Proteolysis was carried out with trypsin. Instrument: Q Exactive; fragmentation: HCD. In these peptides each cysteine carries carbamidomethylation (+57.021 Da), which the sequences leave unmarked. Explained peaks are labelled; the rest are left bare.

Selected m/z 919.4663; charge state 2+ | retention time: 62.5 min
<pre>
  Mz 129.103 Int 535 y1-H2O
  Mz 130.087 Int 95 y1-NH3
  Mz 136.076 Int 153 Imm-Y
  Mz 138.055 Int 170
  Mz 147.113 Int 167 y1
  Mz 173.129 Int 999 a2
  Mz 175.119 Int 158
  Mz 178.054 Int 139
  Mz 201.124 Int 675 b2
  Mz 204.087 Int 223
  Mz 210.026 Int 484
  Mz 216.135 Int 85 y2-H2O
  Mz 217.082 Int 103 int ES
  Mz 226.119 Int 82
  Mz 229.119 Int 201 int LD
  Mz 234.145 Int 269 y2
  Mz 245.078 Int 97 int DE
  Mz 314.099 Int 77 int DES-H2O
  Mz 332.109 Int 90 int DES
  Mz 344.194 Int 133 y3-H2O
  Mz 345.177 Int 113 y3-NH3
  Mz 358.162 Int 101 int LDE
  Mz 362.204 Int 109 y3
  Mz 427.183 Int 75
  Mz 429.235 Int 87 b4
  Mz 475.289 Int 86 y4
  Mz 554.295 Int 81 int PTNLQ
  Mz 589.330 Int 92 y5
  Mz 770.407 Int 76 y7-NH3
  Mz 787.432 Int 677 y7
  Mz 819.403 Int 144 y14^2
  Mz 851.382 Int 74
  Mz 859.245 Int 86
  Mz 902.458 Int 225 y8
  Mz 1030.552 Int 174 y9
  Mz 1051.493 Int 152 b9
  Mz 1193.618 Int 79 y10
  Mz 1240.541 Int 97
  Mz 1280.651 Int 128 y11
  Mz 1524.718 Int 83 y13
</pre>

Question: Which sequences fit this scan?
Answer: TVLDESYKDPTNLQSK - secure, 99%